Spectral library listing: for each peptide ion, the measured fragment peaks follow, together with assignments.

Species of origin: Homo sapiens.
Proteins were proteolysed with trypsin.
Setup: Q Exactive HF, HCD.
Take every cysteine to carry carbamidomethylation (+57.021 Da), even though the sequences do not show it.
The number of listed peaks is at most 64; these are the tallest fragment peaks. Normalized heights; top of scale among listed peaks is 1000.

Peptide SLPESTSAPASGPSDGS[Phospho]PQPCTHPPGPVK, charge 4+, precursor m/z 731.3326
201.124=112 "b2"
224.103=79
226.119=155 "int PQ"
227.103=312 "int PE"
238.119=166 "int SAP-H2O"
256.129=87 "int SAP"
295.140=107
296.124=90 "int PES-H2O"
300.119=74 "int PSD"
313.151=46 "int PASG"
314.135=192 "int PES"
329.146=52 "int SGPS"
335.656=120
357.140=53 "int GPSD"
367.162=58
379.161=88
397.172=126
400.255=68 "y4"
415.182=62 "int PEST"
426.162=139
436.183=43
466.194=51
466.266=81
483.184=56
484.204=84
497.308=132 "y5"
519.220=61
537.231=139
545.257=53
545.279=277 "y10++"
554.220=46
555.242=309
573.252=341 "int PESTSA"
576.350=77
580.611=127
594.361=954 "y6"
612.263=76
651.274=101
657.835=147 "y12++"
692.345=54 "y13-H3PO4++"
720.857=166 "y14-H3PO4++"
737.347=48
738.306=60
741.342=56 "y13++"
755.359=56 "b8-H2O"
773.368=46 "b8"
778.371=74 "y15-H3PO4++"
821.886=130 "y16-H3PO4++"
832.469=72 "y8"
870.413=200 "b9"
870.915=234
890.420=46
898.924=94 "y18-H3PO4++"
919.402=69 "y17++"
942.440=112 "y19-H3PO4++"
943.444=115
992.499=58 "y9"
1026.484=87 "y21-H3PO4++"
1071.543=53 "y10-H2O"
1089.552=1000 "y10"
1146.463=50
1200.583=62 "y11-NH3"
1314.663=167 "y12"
1581.473=43
Confidence: 0.99